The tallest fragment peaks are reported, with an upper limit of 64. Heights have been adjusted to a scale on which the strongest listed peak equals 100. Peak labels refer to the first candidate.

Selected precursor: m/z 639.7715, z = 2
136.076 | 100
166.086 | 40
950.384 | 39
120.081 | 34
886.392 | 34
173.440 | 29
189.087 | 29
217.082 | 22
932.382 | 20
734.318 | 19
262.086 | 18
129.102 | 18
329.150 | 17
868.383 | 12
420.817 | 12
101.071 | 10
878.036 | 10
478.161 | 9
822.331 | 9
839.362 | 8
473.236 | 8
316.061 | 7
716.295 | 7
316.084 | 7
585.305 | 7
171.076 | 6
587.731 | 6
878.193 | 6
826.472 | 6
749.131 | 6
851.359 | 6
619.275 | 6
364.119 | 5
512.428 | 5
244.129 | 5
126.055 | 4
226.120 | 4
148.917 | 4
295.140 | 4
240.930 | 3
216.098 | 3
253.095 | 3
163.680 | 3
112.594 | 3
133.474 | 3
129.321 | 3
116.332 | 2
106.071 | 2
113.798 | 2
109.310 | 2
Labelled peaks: 166.086 [y1 +F] | 329.150 [y2 +Y] | 585.305 [y4 +KQ] | 217.082 [b2 +SE] | 364.119 [b3 +M[Oxidation]] | 478.161 [b4 +N] | 822.331 [b7 +TDK] | 950.384 [b8 +Q] | 886.392 [b8-64] | 932.382 [b8-18] | 189.087 [a2] | 216.098 [internal NT] | 244.129 [internal DK] | 262.086 [internal M[Oxidation]N] | 473.236 [internal TDKQ] | 101.071 [immonium Q] | 120.081 [immonium F] | 136.076 [immonium Y]
Proposed peptides:
* SEM[Oxidation]NTDKQYF (99%)
Modifications: oxidation on M3 | Explained intensity: 66% | Bond coverage: 7 of 9 | Source protein: 60S ribosomal export protein NMD3 (NMD3, Q96D46) | Position in protein: 351-360 | Organism: Homo sapiens | Order not shown by the fragments: S1-E2, T5-D6

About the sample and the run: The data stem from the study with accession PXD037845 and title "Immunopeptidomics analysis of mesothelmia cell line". Sampled organism(s): Homo sapiens. Prep note: protease digestion skipped. Instrument used: Orbitrap Fusion.